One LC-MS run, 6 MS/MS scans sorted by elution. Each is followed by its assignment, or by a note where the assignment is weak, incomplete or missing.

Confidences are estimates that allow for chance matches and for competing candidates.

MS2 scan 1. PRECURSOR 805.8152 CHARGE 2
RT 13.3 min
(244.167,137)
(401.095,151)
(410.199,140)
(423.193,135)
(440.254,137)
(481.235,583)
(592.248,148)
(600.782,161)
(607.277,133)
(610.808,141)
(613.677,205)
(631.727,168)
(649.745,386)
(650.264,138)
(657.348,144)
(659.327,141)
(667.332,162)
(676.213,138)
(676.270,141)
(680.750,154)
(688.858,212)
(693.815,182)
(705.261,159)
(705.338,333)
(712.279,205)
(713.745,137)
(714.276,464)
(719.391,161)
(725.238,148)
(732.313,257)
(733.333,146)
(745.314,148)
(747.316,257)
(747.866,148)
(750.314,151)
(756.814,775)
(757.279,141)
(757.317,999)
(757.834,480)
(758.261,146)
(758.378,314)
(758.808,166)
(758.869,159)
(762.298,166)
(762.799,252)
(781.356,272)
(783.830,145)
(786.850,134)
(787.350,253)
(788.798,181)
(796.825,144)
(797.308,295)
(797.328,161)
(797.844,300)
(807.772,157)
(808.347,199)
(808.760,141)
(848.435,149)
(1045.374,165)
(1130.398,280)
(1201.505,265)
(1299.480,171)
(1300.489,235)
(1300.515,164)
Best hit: SPQPASGSS[Phospho]PSEEDR
Confidence in the match: 0.25
Alternative assignments: SPQPASGS[Phospho]SPSEEDR (confidence 0.10); SPQPAS[Phospho]GSSPSEEDR (confidence 0.05)
Positional isomers that this scan does not fully resolve.
Peak annotations for the first candidate:
(244.167,137) <?>
(401.095,151) <?>
(410.199,140) <b4>
(423.193,135) <?>
(440.254,137) <?>
(481.235,583) <b5>
(592.248,148) <?>
(600.782,161) <?>
(607.277,133) <b7-H2O>
(610.808,141) <?>
(613.677,205) <?>
(631.727,168) <?>
(649.745,386) <y12++>
(650.264,138) <?>
(657.348,144) <?>
(659.327,141) <?>
(667.332,162) <?>
(676.213,138) <?>
(676.270,141) <?>
(680.750,154) <?>
(688.858,212) <?>
(693.815,182) <?>
(705.261,159) <y13-NH3++>
(705.338,333) <?>
(712.279,205) <?>
(713.745,137) <?>
(714.276,464) <?>
(719.391,161) <?>
(725.238,148) <?>
(732.313,257) <y6>
(733.333,146) <?>
(745.314,148) <?>
(747.316,257) <?>
(747.866,148) <?>
(750.314,151) <?>
(756.814,775) <parent-H3PO4++>
(757.279,141) <?>
(757.317,999) <parent-H3PO4++ iso1>
(757.834,480) <?>
(758.261,146) <?>
(758.378,314) <?>
(758.808,166) <?>
(758.869,159) <?>
(762.298,166) <y14++>
(762.799,252) <y14++ iso1>
(781.356,272) <b9-H3PO4>
(783.830,145) <?>
(786.850,134) <?>
(787.350,253) <?>
(788.798,181) <?>
(796.825,144) <parent-H2O++>
(797.308,295) <parent-NH3++>
(797.328,161) <parent-H2O++ iso1>
(797.844,300) <?>
(807.772,157) <?>
(808.347,199) <?>
(808.760,141) <?>
(848.435,149) <?>
(1045.374,165) <b11-H2O>
(1130.398,280) <y10>
(1201.505,265) <?>
(1299.480,171) <?>
(1300.489,235) <?>
(1300.515,164) <?>

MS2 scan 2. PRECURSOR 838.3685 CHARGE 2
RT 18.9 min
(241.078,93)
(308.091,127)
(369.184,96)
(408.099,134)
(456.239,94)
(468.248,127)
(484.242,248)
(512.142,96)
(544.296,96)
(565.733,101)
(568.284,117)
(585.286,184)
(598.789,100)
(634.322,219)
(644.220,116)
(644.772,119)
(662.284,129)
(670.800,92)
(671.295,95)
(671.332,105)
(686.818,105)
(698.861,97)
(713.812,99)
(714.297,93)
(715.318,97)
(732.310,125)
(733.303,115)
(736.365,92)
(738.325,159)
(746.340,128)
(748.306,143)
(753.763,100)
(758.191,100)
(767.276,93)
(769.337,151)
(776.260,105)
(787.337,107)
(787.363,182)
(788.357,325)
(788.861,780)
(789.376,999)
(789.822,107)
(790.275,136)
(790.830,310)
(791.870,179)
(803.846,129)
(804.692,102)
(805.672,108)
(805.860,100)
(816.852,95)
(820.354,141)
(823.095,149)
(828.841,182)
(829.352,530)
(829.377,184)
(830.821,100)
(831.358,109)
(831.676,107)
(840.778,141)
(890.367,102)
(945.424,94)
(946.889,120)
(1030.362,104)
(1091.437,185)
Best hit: PSADLTNSSAPS[Phospho]PSHK
Confidence in the match: 0.50
Alternative assignments: PSADLTNSSAPSPS[Phospho]HK (confidence 0.05)
Positional isomers that this scan does not fully resolve.
Peak annotations for the first candidate:
(241.078,93) <?>
(308.091,127) <?>
(369.184,96) <?>
(408.099,134) <?>
(456.239,94) <?>
(468.248,127) <y4>
(484.242,248) <b5>
(512.142,96) <?>
(544.296,96) <?>
(565.733,101) <?>
(568.284,117) <?>
(585.286,184) <b6>
(598.789,100) <?>
(634.322,219) <y6-H3PO4>
(644.220,116) <?>
(644.772,119) <y12-NH3++>
(662.284,129) <?>
(670.800,92) <?>
(671.295,95) <?>
(671.332,105) <?>
(686.818,105) <?>
(698.861,97) <?>
(713.812,99) <?>
(714.297,93) <y6-H2O>
(715.318,97) <?>
(732.310,125) <y6>
(733.303,115) <?>
(736.365,92) <?>
(738.325,159) <?>
(746.340,128) <y14++>
(748.306,143) <?>
(753.763,100) <?>
(758.191,100) <?>
(767.276,93) <?>
(769.337,151) <b8-NH3>
(776.260,105) <?>
(787.337,107) <?>
(787.363,182) <?>
(788.357,325) <?>
(788.861,780) <?>
(789.376,999) <parent-H3PO4++>
(789.822,107) <?>
(790.275,136) <?>
(790.830,310) <?>
(791.870,179) <?>
(803.846,129) <?>
(804.692,102) <?>
(805.672,108) <?>
(805.860,100) <?>
(816.852,95) <?>
(820.354,141) <?>
(823.095,149) <?>
(828.841,182) <?>
(829.352,530) <?>
(829.377,184) <parent-H2O++>
(830.821,100) <?>
(831.358,109) <?>
(831.676,107) <?>
(840.778,141) <?>
(890.367,102) <y8>
(945.424,94) <?>
(946.889,120) <?>
(1030.362,104) <?>
(1091.437,185) <y10>

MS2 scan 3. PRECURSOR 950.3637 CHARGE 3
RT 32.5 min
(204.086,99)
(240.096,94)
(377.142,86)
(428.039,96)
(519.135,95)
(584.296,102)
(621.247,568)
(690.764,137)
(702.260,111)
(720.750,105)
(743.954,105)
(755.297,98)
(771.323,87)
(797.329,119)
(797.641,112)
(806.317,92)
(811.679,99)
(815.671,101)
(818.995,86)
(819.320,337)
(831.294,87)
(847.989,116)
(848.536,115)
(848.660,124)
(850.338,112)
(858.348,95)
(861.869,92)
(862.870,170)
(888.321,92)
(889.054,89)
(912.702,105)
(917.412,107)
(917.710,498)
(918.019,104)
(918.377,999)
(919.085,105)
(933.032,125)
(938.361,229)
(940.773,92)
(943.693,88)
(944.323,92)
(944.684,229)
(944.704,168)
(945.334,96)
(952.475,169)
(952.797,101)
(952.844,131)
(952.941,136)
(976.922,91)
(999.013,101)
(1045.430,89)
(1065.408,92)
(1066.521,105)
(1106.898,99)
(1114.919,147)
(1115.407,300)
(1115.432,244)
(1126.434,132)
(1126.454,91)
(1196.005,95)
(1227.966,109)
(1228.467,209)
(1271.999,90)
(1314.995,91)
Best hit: unknown

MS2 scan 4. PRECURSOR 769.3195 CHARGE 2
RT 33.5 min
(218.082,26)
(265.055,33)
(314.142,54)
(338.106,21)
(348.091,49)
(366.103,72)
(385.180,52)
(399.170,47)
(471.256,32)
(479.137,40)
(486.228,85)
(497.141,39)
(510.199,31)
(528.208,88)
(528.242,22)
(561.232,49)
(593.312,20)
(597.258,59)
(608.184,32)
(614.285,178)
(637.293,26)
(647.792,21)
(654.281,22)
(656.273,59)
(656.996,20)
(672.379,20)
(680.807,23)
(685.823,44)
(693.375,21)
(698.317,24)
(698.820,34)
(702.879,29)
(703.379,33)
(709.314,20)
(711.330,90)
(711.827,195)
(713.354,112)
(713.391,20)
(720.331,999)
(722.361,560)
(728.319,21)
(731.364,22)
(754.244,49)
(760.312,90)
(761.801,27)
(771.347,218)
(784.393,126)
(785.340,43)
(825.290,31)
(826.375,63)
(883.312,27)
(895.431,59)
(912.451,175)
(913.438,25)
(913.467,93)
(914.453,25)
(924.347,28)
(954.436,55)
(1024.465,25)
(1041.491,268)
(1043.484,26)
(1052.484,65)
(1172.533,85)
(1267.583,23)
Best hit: S[Phospho]PTMEQAVQTASAH
Confidence in the match: 0.99
Alternative assignments: none found
Organism: Homo sapiens; Termini: one end was not made by the enzyme
Peak annotations:
(218.082,26) <?>
(265.055,33) <b2>
(314.142,54) <y3>
(338.106,21) <a3>
(348.091,49) <b3-H2O>
(366.103,72) <b3>
(385.180,52) <y4>
(399.170,47) <b4-H3PO4>
(471.256,32) <?>
(479.137,40) <b4-H2O>
(486.228,85) <y5>
(497.141,39) <b4>
(510.199,31) <?>
(528.208,88) <b5-H3PO4>
(528.242,22) <?>
(561.232,49) <?>
(593.312,20) <?>
(597.258,59) <y6-NH3>
(608.184,32) <b5-H2O>
(614.285,178) <y6>
(637.293,26) <y12++>
(647.792,21) <?>
(654.281,22) <?>
(656.273,59) <b6-H3PO4>
(656.996,20) <?>
(672.379,20) <?>
(680.807,23) <?>
(685.823,44) <y13++>
(693.375,21) <?>
(698.317,24) <?>
(698.820,34) <?>
(702.879,29) <?>
(703.379,33) <?>
(709.314,20) <?>
(711.330,90) <?>
(711.827,195) <?>
(713.354,112) <y7>
(713.391,20) <?>
(720.331,999) <parent-H3PO4++>
(722.361,560) <?>
(728.319,21) <?>
(731.364,22) <?>
(754.244,49) <b6>
(760.312,90) <parent-H2O++>
(761.801,27) <?>
(771.347,218) <?>
(784.393,126) <y8>
(785.340,43) <?>
(825.290,31) <b7>
(826.375,63) <b8-H3PO4>
(883.312,27) <?>
(895.431,59) <y9-NH3>
(912.451,175) <y9>
(913.438,25) <?>
(913.467,93) <?>
(914.453,25) <?>
(924.347,28) <b8>
(954.436,55) <b9-H3PO4>
(1024.465,25) <y10-NH3>
(1041.491,268) <y10>
(1043.484,26) <?>
(1052.484,65) <?>
(1172.533,85) <y11>
(1267.583,23) <?>

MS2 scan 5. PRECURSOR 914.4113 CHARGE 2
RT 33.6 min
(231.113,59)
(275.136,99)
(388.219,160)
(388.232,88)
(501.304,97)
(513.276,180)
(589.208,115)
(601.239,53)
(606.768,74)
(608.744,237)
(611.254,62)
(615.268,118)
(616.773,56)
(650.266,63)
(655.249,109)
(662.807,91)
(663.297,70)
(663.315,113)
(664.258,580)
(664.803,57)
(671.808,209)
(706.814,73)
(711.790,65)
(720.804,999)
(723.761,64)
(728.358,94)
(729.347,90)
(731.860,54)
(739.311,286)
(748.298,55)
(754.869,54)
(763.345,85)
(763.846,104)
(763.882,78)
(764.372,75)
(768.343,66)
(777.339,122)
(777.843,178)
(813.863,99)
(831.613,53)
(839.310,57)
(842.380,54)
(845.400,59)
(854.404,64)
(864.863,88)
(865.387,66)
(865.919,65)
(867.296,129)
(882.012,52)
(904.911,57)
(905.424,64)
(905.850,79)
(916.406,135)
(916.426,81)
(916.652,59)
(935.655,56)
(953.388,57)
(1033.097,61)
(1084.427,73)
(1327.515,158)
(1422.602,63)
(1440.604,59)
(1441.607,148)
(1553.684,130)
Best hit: S[Phospho]RTSVQTEDDQLIAGQ
Confidence in the match: 0.40
Alternative assignments: SRTS[Phospho]VQTEDDQLIAGQ (confidence 0.35); SRT[Phospho]SVQTEDDQLIAGQ (confidence 0.15)
Positional isomers that this scan does not fully resolve.
Peak annotations for the first candidate:
(231.113,59) <?>
(275.136,99) <y3>
(388.219,160) <y4>
(388.232,88) <?>
(501.304,97) <y5>
(513.276,180) <b5-H3PO4>
(589.208,115) <?>
(601.239,53) <?>
(606.768,74) <?>
(608.744,237) <?>
(611.254,62) <b5>
(615.268,118) <b11-H3PO4++>
(616.773,56) <?>
(650.266,63) <?>
(655.249,109) <b11-H2O++>
(662.807,91) <?>
(663.297,70) <?>
(663.315,113) <?>
(664.258,580) <b11++>
(664.803,57) <?>
(671.808,209) <b12-H3PO4++>
(706.814,73) <?>
(711.790,65) <b12-H2O++>
(720.804,999) <b12++>
(723.761,64) <?>
(728.358,94) <b13-H3PO4++>
(729.347,90) <?>
(731.860,54) <?>
(739.311,286) <b6>
(748.298,55) <?>
(754.869,54) <?>
(763.345,85) <?>
(763.846,104) <?>
(763.882,78) <b14-H3PO4++>
(764.372,75) <?>
(768.343,66) <b13-H2O++>
(777.339,122) <b13++>
(777.843,178) <b13++ iso1>
(813.863,99) <?>
(831.613,53) <?>
(839.310,57) <?>
(842.380,54) <y8-NH3>
(845.400,59) <?>
(854.404,64) <?>
(864.863,88) <?>
(865.387,66) <?>
(865.919,65) <?>
(867.296,129) <?>
(882.012,52) <?>
(904.911,57) <?>
(905.424,64) <?>
(905.850,79) <?>
(916.406,135) <?>
(916.426,81) <?>
(916.652,59) <?>
(935.655,56) <?>
(953.388,57) <?>
(1033.097,61) <?>
(1084.427,73) <b9>
(1327.515,158) <b11>
(1422.602,63) <b12-H2O>
(1440.604,59) <b12>
(1441.607,148) <?>
(1553.684,130) <b13>

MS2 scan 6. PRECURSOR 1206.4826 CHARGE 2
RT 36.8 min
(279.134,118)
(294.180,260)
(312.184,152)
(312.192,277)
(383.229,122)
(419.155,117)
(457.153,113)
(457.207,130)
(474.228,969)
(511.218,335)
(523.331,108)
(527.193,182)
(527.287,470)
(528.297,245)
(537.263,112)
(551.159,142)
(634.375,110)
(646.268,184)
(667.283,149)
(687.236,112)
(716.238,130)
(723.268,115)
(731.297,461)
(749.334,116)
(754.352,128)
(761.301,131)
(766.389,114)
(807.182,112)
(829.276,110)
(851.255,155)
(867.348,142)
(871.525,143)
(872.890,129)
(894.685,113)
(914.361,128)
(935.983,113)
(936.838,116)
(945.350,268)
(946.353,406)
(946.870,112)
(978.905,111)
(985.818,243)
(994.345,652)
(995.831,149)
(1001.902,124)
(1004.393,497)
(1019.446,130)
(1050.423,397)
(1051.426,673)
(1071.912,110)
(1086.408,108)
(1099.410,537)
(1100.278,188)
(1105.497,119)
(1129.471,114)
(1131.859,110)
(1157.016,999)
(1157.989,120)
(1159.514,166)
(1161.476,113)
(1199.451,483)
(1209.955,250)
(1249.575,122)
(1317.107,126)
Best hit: LTPLPEDN[Deamidated]S[Phospho]M[Oxidation]NVDQDGDPSDR
Confidence in the match: 0.50
Alternative assignments: LTPLPEDNS[Phospho]M[Oxidation]N[Deamidated]VDQDGDPSDR (confidence 0.25)
Peak annotations for the first candidate:
(279.134,118) <?>
(294.180,260) <b3-H2O>
(312.184,152) <?>
(312.192,277) <b3>
(383.229,122) <?>
(419.155,117) <?>
(457.153,113) <int. PEDN[Deamidated]>
(457.207,130) <y4-NH3>
(474.228,969) <y4>
(511.218,335) <?>
(523.331,108) <?>
(527.193,182) <?>
(527.287,470) <?>
(528.297,245) <?>
(537.263,112) <?>
(551.159,142) <?>
(634.375,110) <?>
(646.268,184) <y6>
(667.283,149) <?>
(687.236,112) <?>
(716.238,130) <?>
(723.268,115) <?>
(731.297,461) <?>
(749.334,116) <?>
(754.352,128) <?>
(761.301,131) <y7>
(766.389,114) <b7>
(807.182,112) <?>
(829.276,110) <?>
(851.255,155) <?>
(867.348,142) <?>
(871.525,143) <?>
(872.890,129) <?>
(894.685,113) <?>
(914.361,128) <?>
(935.983,113) <?>
(936.838,116) <?>
(945.350,268) <y17-H3PO4++>
(946.353,406) <?>
(946.870,112) <?>
(978.905,111) <?>
(985.818,243) <y17-NH3++>
(994.345,652) <y17++>
(995.831,149) <?>
(1001.902,124) <y18-H3PO4++>
(1004.393,497) <y9>
(1019.446,130) <?>
(1050.423,397) <y19-H3PO4++>
(1051.426,673) <?>
(1071.912,110) <?>
(1086.408,108) <y10-NH3>
(1099.410,537) <y19++>
(1100.278,188) <?>
(1105.497,119) <?>
(1129.471,114) <?>
(1131.859,110) <?>
(1157.016,999) <?>
(1157.989,120) <?>
(1159.514,166) <?>
(1161.476,113) <?>
(1199.451,483) <?>
(1209.955,250) <?>
(1249.575,122) <?>
(1317.107,126) <?>

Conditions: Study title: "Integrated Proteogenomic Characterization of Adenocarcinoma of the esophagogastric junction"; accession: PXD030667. The material is from Homo sapiens. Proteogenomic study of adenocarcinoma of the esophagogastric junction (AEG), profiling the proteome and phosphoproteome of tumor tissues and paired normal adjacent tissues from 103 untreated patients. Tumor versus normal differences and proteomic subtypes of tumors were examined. Cleaved with trypsin. Instrument of acquisition: autoflex.